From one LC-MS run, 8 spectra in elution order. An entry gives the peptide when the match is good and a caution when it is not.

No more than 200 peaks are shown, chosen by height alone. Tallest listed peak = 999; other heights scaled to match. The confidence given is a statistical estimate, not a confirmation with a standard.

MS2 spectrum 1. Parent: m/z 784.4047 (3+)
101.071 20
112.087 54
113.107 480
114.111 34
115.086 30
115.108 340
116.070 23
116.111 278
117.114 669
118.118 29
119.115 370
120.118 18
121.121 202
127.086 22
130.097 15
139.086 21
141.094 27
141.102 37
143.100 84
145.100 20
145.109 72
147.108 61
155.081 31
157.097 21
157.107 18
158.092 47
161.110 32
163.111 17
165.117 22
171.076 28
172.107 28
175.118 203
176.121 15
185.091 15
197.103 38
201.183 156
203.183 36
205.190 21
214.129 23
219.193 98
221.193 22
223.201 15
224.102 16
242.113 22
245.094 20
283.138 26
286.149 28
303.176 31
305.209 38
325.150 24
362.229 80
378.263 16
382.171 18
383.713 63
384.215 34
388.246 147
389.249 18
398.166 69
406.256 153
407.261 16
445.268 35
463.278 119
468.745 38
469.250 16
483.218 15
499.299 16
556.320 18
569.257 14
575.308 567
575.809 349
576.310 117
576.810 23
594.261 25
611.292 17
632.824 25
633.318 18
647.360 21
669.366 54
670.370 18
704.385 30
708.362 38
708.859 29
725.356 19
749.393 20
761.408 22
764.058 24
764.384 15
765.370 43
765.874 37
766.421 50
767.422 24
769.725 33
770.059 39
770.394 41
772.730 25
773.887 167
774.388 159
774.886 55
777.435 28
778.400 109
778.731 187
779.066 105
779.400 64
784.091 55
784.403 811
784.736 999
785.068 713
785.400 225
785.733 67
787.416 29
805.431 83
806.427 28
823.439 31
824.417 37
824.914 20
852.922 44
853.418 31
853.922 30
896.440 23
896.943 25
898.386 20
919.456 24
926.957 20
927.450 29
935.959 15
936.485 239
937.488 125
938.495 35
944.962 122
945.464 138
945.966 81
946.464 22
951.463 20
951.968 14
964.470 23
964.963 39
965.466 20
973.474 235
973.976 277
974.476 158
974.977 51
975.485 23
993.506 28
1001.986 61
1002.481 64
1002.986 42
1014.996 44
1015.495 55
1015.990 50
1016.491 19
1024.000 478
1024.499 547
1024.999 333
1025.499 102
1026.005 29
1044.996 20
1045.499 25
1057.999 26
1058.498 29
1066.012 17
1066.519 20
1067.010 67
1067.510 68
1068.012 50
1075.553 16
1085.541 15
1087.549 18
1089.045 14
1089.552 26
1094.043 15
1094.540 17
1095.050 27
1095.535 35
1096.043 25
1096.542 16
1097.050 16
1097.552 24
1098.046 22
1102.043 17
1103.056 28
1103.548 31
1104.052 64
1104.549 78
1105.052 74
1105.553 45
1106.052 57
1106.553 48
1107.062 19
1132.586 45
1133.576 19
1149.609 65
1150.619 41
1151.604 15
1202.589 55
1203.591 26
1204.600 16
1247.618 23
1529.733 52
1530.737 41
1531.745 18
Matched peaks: imm(Q) = 101.071 | imm(R-NH3) = 112.087 | reporter = 113.107 | reporter = 114.111 | reporter = 115.108 | reporter = 116.111 | reporter = 117.114 | reporter = 118.118 | reporter = 119.115 | reporter = 120.118 | reporter = 121.121 | internal GP-CO = 127.086 | internal GP = 155.081 | internal VG = 157.097 | y_1-H2O = 157.107 | y_1-NH3 = 158.092 | internal P(ox)G = 171.076 | y_1 = 175.118 | y_1+i = 176.121 | internal PS = 185.091 | internal GR = 214.129 | internal GPS-H2O = 224.102 | internal GPS = 242.113 | internal PGQ = 283.138 | y_3-NH3 = 286.149 | y_3 = 303.176 | whole tag = 305.209 | internal GPP(ox)G = 325.150 | a_1 = 378.263 | y_8²⁺ = 383.713 | y_8²⁺+i = 384.215 | internal PGQD = 398.166 | b_1 = 406.256 | b_1+i = 407.261 | b_2-H2O = 445.268 | b_2 = 463.278 | y_10²⁺ = 468.745 | y_10²⁺+i = 469.250 | y_5 = 499.299 | y_6 = 556.320 | y_12²⁺ = 575.308 | y_12²⁺+i = 575.809 | y_12²⁺+2i = 576.310 | y_12²⁺+3i = 576.810 | internal PGQDGR = 611.292 | y_13²⁺ = 632.824 | b_4 = 647.360 | y_7 = 669.366 | y_7+i = 670.370 | b_5 = 704.385 | b_12²⁺ = 708.362 | b_12²⁺+i = 708.859 | y_15²⁺ = 725.356 | y_8-NH3 = 749.393 | y_16-NH3²⁺ = 765.370 | y_16-NH3²⁺+i = 765.874 | y_8 = 766.421 | y_8+i = 767.422 | y_16²⁺ = 773.887 | y_16²⁺+i = 774.388 | y_16²⁺+2i = 774.886 | a_6 = 777.435 | precursor-H2O³⁺ = 778.400 | precursor-NH3³⁺ = 778.731 | precursor-NH3³⁺+i = 779.066 | precursor-NH3³⁺+2i = 779.400 | precursor³⁺ = 784.403 | precursor³⁺+i = 784.736 | precursor³⁺+2i = 785.068 | precursor³⁺+3i = 785.400 | b_6-H2O = 787.416 | b_6 = 805.431 | b_6+i = 806.427 | y_9 = 823.439 | y_17²⁺ = 824.417 | y_17²⁺+i = 824.914 | y_18²⁺ = 852.922 | y_18²⁺+i = 853.418 | y_18²⁺+2i = 853.922 | y_19²⁺ = 896.440 | y_19²⁺+i = 896.943 | y_10-NH3 = 919.456 | b_17²⁺ = 926.957 | y_20-H2O²⁺ = 935.959 | y_10 = 936.485 | y_10+i = 937.488 | y_10+2i = 938.495 | y_20²⁺ = 944.962 | y_20²⁺+i = 945.464 | y_20²⁺+2i = 945.966 | y_20²⁺+3i = 946.464 | y_21-H2O²⁺ = 964.470 | y_21-NH3²⁺ = 964.963 | y_21-NH3²⁺+i = 965.466 | y_21²⁺ = 973.474 | y_21²⁺+i = 973.976 | y_21²⁺+2i = 974.476 | y_21²⁺+3i = 974.977 | b_20-NH3²⁺ = 1044.996 | b_20-NH3²⁺+i = 1045.499 | y_11-NH3 = 1075.553 | b_9 = 1087.549 | b_21²⁺ = 1089.045 | b_21²⁺+i = 1089.552 | y_12-NH3 = 1132.586 | y_12 = 1149.609 | y_12+i = 1150.619 | b_10 = 1202.589 | b_10+i = 1203.591 | b_10+2i = 1204.600 | y_13-NH3 = 1247.618 | y_16-NH3 = 1529.733 | y_16-NH3+i = 1530.737 | y_16-NH3+2i = 1531.745
Candidates, best first:
  (itraq8)-TGPSGTPGQDGRP(ox)GPP(ox)GPVGAR, fairly confident, 90%
Mass error: -0.4 ppm | Bond coverage: 17 of 21 | Observed mass: 2350.192 Da

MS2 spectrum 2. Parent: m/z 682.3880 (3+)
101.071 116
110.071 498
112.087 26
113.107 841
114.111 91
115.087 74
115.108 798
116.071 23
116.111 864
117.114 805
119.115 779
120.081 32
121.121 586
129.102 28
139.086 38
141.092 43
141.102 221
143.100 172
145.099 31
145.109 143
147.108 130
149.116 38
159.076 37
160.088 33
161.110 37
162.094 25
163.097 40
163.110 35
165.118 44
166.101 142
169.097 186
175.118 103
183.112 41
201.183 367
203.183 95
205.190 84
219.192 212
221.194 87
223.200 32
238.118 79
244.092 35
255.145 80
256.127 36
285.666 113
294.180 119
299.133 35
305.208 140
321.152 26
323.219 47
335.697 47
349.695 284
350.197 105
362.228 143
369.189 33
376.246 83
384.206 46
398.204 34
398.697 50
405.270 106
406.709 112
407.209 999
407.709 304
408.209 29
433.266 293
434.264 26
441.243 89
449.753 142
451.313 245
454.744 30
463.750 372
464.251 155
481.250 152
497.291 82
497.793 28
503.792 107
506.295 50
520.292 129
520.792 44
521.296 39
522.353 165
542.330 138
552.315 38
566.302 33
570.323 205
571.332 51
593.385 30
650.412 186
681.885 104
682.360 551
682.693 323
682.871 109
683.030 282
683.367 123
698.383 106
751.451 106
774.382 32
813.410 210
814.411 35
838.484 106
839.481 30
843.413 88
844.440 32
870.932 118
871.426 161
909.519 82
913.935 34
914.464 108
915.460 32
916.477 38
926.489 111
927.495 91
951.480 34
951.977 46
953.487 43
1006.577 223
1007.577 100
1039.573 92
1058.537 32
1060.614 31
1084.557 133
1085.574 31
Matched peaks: imm(Q) = 101.071 | imm(H) = 110.071 | reporter = 113.107 | reporter = 114.111 | reporter = 115.108 | reporter = 116.111 | reporter = 117.114 | reporter = 119.115 | reporter = 121.121 | internal PA-CO = 141.102 | internal AS = 159.076 | internal PA = 169.097 | internal PAS-H2O = 238.118 | internal QN(deam) = 244.092 | internal PAS = 256.127 | b_3²⁺ = 285.666 | whole tag = 305.208 | b_4²⁺ = 349.695 | b_4²⁺+i = 350.197 | b_1 = 362.228 | b_5-H2O²⁺ = 398.204 | b_5-NH3²⁺ = 398.697 | a_2 = 405.270 | b_5²⁺ = 407.209 | b_5²⁺+i = 407.709 | b_5²⁺+2i = 408.209 | b_2 = 433.266 | y_1 = 451.313 | b_6-H2O²⁺ = 454.744 | b_6²⁺ = 463.750 | b_6²⁺+i = 464.251 | y_8²⁺ = 503.792 | b_7²⁺ = 520.292 | b_7²⁺+i = 520.792 | b_7²⁺+2i = 521.296 | y_2 = 522.353 | a_3 = 542.330 | b_3-H2O = 552.315 | b_3 = 570.323 | y_3 = 593.385 | y_4 = 650.412 | b_4 = 698.383 | y_5 = 751.451 | b_5 = 813.410 | b_5+i = 814.411 | y_6 = 838.484 | y_6+i = 839.481 | y_7 = 909.519 | b_6 = 926.489 | b_6+i = 927.495 | y_8 = 1006.577 | y_8+i = 1007.577 | b_7 = 1039.573
Candidates, best first:
  (itraq8)-GAHQN(deam)IIPASTGAAK(itraq8), confident, 99%
Mass error: -5.1 ppm | Bond coverage: 14 of 14 | Observed mass: 2044.142 Da

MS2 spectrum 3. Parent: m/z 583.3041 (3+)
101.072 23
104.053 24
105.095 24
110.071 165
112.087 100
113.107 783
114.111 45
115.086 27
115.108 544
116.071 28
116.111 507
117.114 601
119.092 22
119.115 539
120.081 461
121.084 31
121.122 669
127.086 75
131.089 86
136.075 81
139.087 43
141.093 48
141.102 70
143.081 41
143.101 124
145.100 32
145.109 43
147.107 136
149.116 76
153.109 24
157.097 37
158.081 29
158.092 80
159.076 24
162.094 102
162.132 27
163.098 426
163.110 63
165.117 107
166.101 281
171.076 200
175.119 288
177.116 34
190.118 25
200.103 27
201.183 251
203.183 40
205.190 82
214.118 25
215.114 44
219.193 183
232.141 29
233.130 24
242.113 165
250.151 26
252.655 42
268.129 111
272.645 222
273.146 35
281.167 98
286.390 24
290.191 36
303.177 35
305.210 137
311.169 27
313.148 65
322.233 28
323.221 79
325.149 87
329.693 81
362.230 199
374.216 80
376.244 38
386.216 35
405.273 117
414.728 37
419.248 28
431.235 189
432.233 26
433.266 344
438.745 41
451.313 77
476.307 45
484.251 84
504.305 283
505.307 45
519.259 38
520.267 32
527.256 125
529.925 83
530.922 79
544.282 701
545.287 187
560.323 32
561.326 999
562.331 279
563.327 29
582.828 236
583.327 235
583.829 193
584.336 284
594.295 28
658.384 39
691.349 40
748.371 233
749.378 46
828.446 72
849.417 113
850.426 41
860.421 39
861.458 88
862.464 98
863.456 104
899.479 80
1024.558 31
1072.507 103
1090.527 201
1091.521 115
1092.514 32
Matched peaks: imm(R-NH3) = 112.087 | reporter = 113.107 | reporter = 114.111 | internal AA-CO = 115.086 | reporter = 115.108 | reporter = 116.111 | reporter = 117.114 | reporter = 119.115 | reporter = 121.122 | internal AA = 143.081 | y_1-NH3 = 158.092 | internal TG = 159.076 | internal P(ox)G = 171.076 | y_1 = 175.119 | internal AAG = 200.103 | y_2-NH3 = 215.114 | y_2 = 232.141 | internal P(ox)GA = 242.113 | internal GPP(ox) = 268.129 | y_6²⁺ = 272.645 | y_6²⁺+i = 273.146 | y_3 = 303.177 | whole tag = 305.210 | internal P(ox)GAA = 313.148 | internal GPP(ox)G = 325.149 | b_1 = 362.230 | y_4 = 374.216 | a_2 = 405.273 | y_5 = 431.235 | b_2 = 433.266 | a_3 = 476.307 | b_3 = 504.305 | b_3+i = 505.307 | y_6-NH3 = 527.256 | y_6 = 544.282 | y_6+i = 545.287 | b_4 = 561.326 | b_4+i = 562.331 | y_13²⁺ = 594.295 | b_5 = 658.384 | y_7 = 691.349 | y_8 = 748.371 | y_8+i = 749.378 | b_7 = 828.446 | y_9 = 849.417 | y_9+i = 850.426 | b_8 = 899.479 | y_12-H2O = 1072.507 | y_12 = 1090.527 | y_12+i = 1091.521
Candidates, best first:
  (itraq8)-GAAGPP(ox)GATGFP(ox)GAAGR, leaning, 75%
Observed mass: 1746.890 Da

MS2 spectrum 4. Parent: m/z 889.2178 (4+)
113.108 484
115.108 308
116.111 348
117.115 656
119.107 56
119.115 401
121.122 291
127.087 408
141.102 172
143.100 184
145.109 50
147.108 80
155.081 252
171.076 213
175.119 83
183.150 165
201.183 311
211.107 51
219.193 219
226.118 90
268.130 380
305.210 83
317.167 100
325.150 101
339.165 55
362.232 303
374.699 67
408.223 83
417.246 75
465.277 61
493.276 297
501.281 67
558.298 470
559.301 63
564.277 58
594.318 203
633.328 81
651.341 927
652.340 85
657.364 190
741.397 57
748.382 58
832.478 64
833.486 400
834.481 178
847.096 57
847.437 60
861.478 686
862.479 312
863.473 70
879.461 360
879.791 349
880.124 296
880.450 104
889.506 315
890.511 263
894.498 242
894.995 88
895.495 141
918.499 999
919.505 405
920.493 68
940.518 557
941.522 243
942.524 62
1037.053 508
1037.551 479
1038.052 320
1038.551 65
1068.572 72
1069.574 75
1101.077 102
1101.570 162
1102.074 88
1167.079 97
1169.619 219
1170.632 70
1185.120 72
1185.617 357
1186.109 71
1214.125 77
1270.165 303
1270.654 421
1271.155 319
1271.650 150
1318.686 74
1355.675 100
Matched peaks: reporter = 113.108 | reporter = 115.108 | reporter = 116.111 | reporter = 117.115 | reporter = 119.107 | reporter = 119.115 | reporter = 121.122 | internal GP-CO = 127.087 | internal GP = 155.081 | internal P(ox)G = 171.076 | y_1 = 175.119 | internal PP(ox) = 211.107 | internal GPA = 226.118 | internal GPP(ox) = 268.130 | whole tag = 305.210 | internal GPP(ox)G = 325.150 | internal P(ox)GPA = 339.165 | b_1 = 362.232 | a_2 = 465.277 | b_2 = 493.276 | y_5 = 501.281 | y_6 = 558.298 | y_6+i = 559.301 | b_3 = 594.318 | b_4-H2O = 633.328 | b_4 = 651.341 | b_4+i = 652.340 | y_7 = 657.364 | b_5 = 748.382 | a_6 = 833.486 | y_25³⁺ = 847.096 | y_25³⁺+i = 847.437 | b_6 = 861.478 | b_6+i = 862.479 | y_26³⁺ = 879.461 | y_26³⁺+i = 879.791 | y_26³⁺+2i = 880.124 | a_7 = 890.511 | y_16²⁺ = 894.498 | y_16²⁺+i = 894.995 | y_16²⁺+2i = 895.495 | b_7 = 918.499 | b_7+i = 919.505 | y_10 = 940.518 | y_10+i = 941.522 | y_10+2i = 942.524 | y_19²⁺ = 1037.053 | y_19²⁺+i = 1037.551 | y_19²⁺+2i = 1038.052 | y_19²⁺+3i = 1038.551 | y_12 = 1068.572 | y_12+i = 1069.574 | y_21²⁺ = 1101.077 | y_21²⁺+i = 1101.570 | y_21²⁺+2i = 1102.074 | y_13 = 1169.619 | y_13+i = 1170.632 | y_23²⁺ = 1185.120 | b_10 = 1185.617 | y_25²⁺ = 1270.165 | y_26²⁺ = 1318.686 | y_15 = 1355.675
Candidates, best first:
  (itraq8)-GMTGPIGPP(ox)GPAGAP(ox)GDK(itraq8)GETGAP(ox)GLVGPTGAR, leaning, 70%
Observed mass: 3552.842 Da

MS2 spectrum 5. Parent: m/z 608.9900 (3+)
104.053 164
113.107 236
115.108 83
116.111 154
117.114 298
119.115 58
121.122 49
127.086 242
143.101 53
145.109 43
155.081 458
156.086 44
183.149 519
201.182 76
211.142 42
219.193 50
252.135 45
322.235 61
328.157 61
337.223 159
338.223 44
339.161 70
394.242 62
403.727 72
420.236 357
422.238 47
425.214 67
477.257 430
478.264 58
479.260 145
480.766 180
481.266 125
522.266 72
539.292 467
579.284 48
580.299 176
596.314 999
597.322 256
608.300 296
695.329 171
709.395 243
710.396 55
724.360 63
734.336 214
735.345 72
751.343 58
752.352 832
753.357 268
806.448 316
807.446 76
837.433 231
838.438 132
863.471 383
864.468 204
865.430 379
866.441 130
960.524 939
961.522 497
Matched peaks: imm(M) = 104.053 | reporter = 113.107 | reporter = 115.108 | reporter = 116.111 | reporter = 117.114 | reporter = 119.115 | reporter = 121.122 | internal PG-CO = 127.086 | internal PG = 155.081 | internal PG+i = 156.086 | internal LP-CO = 183.149 | internal LP = 211.142 | internal PGP = 252.135 | y_8²⁺ = 403.727 | b_1 = 420.236 | internal PGPIG = 422.238 | y_4-NH3 = 425.214 | b_2 = 477.257 | internal PIGPP(ox) = 478.264 | y_10²⁺ = 480.766 | y_10²⁺+i = 481.266 | y_5-NH3 = 522.266 | y_5 = 539.292 | y_6-NH3 = 579.284 | a_3 = 580.299 | y_6 = 596.314 | y_6+i = 597.322 | b_4 = 695.329 | y_7 = 709.395 | y_7+i = 710.396 | a_5 = 724.360 | b_5-H2O = 734.336 | b_5-H2O+i = 735.345 | b_5 = 752.352 | b_5+i = 753.357 | y_8 = 806.448 | y_8+i = 807.446 | y_9 = 863.471 | y_9+i = 864.468 | b_6 = 865.430 | b_6+i = 866.441 | y_10 = 960.524 | y_10+i = 961.522
Candidates, best first:
  (itraq8)-DGMSGLPGPIGPP(ox)GPR, leaning, 65%
  (itraq8)-DGMSGLPGPIGPPGP(ox)R, doubtful, 5%
Observed mass: 1823.948 Da

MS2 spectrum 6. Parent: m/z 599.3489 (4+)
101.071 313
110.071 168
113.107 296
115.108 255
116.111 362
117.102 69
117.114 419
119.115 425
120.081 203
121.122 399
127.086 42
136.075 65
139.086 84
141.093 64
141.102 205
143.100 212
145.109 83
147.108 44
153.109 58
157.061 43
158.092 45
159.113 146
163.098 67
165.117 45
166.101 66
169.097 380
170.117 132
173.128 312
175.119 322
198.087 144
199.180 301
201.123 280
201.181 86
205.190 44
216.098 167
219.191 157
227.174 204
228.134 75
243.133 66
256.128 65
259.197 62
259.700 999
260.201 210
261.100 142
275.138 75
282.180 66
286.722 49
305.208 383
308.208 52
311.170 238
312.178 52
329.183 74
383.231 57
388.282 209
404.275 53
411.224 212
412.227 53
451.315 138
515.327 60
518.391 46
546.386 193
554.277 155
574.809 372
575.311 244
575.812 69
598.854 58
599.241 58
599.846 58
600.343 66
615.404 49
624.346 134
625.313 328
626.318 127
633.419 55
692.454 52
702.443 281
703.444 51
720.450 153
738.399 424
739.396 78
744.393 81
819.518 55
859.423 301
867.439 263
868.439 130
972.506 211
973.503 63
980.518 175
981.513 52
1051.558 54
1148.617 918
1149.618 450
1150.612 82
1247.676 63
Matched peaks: imm(Q) = 101.071 | imm(H) = 110.071 | reporter = 113.107 | reporter = 115.108 | reporter = 116.111 | reporter = 117.102 | reporter = 117.114 | reporter = 119.115 | reporter = 121.122 | y_1-NH3 = 158.092 | y_1 = 175.119 | internal PAL = 282.180 | whole tag = 305.208 | b_3-H2O²⁺ = 308.208 | internal QSI-H2O = 311.170 | y_2 = 312.178 | internal QSI = 329.183 | internal PALE = 411.224 | internal PALE+i = 412.227 | a_2 = 518.391 | b_2 = 546.386 | y_4 = 554.277 | y_10²⁺ = 574.809 | y_10²⁺+i = 575.311 | y_10²⁺+2i = 575.812 | b_3-H2O = 615.404 | y_11²⁺ = 624.346 | y_5 = 625.313 | y_5+i = 626.318 | b_3 = 633.419 | a_4 = 692.454 | b_4-H2O = 702.443 | b_4-H2O+i = 703.444 | b_4 = 720.450 | y_6 = 738.399 | y_6+i = 739.396 | b_5 = 819.518 | y_7 = 867.439 | y_7+i = 868.439 | y_8 = 980.518 | y_8+i = 981.513 | y_9 = 1051.558 | y_10 = 1148.617 | y_10+i = 1149.618 | y_10+2i = 1150.612 | y_11 = 1247.676
Candidates, best first:
  K(itraq8)ISSVQSIVPALEIANQHR, fairly confident, 95%
Mass error: -1.4 ppm | Bond coverage: 14 of 18 | Observed mass: 2393.366 Da

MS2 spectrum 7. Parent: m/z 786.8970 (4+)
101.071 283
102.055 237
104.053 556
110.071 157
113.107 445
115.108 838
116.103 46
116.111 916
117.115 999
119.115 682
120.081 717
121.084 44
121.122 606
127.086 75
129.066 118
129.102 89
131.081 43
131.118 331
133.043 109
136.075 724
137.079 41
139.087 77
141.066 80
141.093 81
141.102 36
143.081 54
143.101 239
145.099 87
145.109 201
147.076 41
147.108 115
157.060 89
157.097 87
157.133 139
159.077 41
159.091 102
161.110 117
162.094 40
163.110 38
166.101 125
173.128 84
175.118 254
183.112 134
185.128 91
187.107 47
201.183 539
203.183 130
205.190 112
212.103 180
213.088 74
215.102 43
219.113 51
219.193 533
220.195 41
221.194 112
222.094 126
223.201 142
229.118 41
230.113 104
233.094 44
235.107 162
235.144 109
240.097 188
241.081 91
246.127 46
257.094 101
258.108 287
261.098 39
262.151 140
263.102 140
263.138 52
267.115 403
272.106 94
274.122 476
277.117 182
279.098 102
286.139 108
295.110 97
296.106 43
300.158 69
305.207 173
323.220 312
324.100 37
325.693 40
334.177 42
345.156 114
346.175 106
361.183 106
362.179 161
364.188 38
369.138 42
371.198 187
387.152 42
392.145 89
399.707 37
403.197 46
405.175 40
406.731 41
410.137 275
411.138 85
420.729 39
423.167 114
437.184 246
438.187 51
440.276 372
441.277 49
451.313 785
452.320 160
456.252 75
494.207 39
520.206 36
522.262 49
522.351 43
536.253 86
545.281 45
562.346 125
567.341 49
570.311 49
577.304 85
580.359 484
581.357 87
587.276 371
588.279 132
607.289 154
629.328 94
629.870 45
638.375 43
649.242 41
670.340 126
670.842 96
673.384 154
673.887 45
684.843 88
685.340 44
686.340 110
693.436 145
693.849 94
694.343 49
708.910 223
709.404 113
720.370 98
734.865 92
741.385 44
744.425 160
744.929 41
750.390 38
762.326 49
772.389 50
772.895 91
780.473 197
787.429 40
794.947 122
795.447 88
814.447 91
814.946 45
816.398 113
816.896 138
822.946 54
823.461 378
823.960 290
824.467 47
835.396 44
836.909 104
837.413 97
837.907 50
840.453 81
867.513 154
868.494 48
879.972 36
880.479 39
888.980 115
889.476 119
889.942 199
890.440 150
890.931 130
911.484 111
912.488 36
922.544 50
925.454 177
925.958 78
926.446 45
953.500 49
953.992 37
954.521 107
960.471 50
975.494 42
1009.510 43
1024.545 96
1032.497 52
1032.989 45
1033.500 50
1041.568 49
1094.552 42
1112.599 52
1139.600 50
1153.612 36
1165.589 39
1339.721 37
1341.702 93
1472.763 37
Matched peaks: imm(Q) = 101.071 | imm(E) = 102.055 | imm(M) = 104.053 | reporter = 113.107 | reporter = 115.108 | reporter = 116.103 | reporter = 116.111 | reporter = 117.115 | reporter = 119.115 | reporter = 121.122 | imm(C(cam)) = 133.043 | imm(Y) = 136.075 | imm(Y)+i = 137.079 | internal GTA-H2O = 212.103 | internal GTA = 230.113 | whole tag = 305.207 | internal DFE = 392.145 | internal FEQ = 405.175 | internal C(cam)YV = 423.167 | y_1 = 451.313 | y_1+i = 452.320 | y_2-H2O = 562.346 | y_2 = 580.359 | y_2+i = 581.357 | y_3 = 693.436 | b_3 = 741.385 | y_4 = 780.473 | b_4 = 840.453 | y_5 = 867.513 | b_5 = 911.484 | b_5+i = 912.488 | y_6 = 954.521 | y_7-NH3 = 1024.545 | y_7 = 1041.568 | y_8 = 1112.599 | b_7 = 1139.600 | y_11 = 1341.702 | y_12 = 1472.763
Candidates, best first:
  (itraq8)-LC(cam)YVALDFEQEMGTAASSSSLEK(itraq8), doubtful, 30%
Observed mass: 3143.559 Da

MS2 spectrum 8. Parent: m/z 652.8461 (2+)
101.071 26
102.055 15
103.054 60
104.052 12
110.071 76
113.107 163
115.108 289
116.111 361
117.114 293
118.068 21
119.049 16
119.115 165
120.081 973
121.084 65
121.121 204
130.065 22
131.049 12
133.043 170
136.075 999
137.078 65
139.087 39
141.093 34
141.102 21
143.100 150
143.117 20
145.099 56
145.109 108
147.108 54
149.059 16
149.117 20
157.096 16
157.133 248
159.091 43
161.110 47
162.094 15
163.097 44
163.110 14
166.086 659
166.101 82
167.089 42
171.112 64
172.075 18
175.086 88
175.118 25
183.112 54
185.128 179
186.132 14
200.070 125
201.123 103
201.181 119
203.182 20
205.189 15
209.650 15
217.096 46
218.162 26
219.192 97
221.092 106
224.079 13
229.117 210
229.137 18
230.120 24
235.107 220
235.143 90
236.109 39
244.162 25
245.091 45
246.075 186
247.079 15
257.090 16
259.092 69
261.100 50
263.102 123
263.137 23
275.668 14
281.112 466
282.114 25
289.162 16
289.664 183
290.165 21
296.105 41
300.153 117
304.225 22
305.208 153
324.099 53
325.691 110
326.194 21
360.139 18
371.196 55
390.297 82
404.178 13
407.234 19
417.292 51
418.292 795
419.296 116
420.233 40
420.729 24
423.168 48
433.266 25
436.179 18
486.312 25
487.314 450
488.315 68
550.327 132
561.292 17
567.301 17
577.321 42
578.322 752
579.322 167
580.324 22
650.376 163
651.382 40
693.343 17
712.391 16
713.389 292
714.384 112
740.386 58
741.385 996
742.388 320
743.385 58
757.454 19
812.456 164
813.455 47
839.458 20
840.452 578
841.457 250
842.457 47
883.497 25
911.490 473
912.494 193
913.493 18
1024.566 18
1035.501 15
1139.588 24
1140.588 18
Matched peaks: reporter = 113.107 | reporter = 115.108 | reporter = 116.111 | reporter = 117.114 | reporter = 119.115 | reporter = 121.121 | imm(C(cam)) = 133.043 | imm(Y) = 136.075 | imm(Y)+i = 137.078 | internal VA-CO = 143.117 | internal AL-CO = 157.133 | y_1 = 166.086 | y_1+i = 167.089 | internal VA = 171.112 | internal AL = 185.128 | internal AL+i = 186.132 | internal LD-CO = 201.123 | internal LD = 229.117 | internal LD+i = 230.120 | internal YV-CO = 235.143 | y_2-H2O = 263.102 | internal YV = 263.137 | y_2 = 281.112 | y_2+i = 282.114 | internal C(cam)Y-CO = 296.105 | internal ALD = 300.153 | whole tag = 305.208 | internal C(cam)Y = 324.099 | a_1 = 390.297 | b_1 = 418.292 | b_1+i = 419.296 | internal C(cam)YV = 423.168 | a_2 = 550.327 | b_2 = 578.322 | b_2+i = 579.322 | b_2+2i = 580.324 | a_3 = 713.389 | b_3 = 741.385 | b_3+i = 742.388 | b_3+2i = 743.385 | a_4 = 812.456 | a_4+i = 813.455 | b_4 = 840.452 | b_4+i = 841.457 | b_4+2i = 842.457 | a_5 = 883.497 | b_5 = 911.490 | b_5+i = 912.494 | b_5+2i = 913.493 | b_6 = 1024.566 | b_7 = 1139.588 | b_7+i = 1140.588
Candidates, best first:
  (itraq8)-LC(cam)YVALDF, confident, 99%
Mass error: -1.0 ppm | Bond coverage: 7 of 7 | Observed mass: 1303.678 Da

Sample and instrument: The sample was taken from Ctenopharyngodon idella. Protein extraction, trypsin digestion, iTRAQ 8-plex labelling (119, 121), strong cation exchange fractionation into 12 fractions, C18 desalting, nano-LC-MS/MS. Enzyme used for proteolysis: trypsin. Note that the instrument was Q Exactive.